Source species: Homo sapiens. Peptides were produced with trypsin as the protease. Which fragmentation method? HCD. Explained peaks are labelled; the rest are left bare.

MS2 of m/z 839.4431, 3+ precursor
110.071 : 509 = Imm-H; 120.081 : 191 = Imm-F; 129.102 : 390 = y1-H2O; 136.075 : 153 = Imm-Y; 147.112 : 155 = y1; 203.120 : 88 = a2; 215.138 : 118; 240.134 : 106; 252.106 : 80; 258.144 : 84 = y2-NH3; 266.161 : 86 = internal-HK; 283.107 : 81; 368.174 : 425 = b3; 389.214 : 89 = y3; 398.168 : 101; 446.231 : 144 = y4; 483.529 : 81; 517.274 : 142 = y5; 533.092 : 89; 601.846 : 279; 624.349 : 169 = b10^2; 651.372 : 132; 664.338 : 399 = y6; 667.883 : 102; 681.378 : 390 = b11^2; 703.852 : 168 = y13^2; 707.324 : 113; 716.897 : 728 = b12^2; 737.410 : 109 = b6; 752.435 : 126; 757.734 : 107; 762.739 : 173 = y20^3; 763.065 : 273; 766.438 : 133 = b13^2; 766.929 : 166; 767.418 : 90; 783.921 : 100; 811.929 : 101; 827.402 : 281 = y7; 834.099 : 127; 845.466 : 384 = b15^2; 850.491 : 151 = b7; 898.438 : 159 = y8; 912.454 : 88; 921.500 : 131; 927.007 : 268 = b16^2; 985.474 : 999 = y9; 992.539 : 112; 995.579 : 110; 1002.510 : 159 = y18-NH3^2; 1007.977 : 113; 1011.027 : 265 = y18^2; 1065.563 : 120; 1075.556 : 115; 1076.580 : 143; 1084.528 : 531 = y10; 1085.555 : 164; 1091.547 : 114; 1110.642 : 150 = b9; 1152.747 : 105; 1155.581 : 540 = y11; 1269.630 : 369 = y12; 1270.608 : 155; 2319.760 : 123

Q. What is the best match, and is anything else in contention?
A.
- VMHKQLLLFHNAVSAYFAGNQK	0.99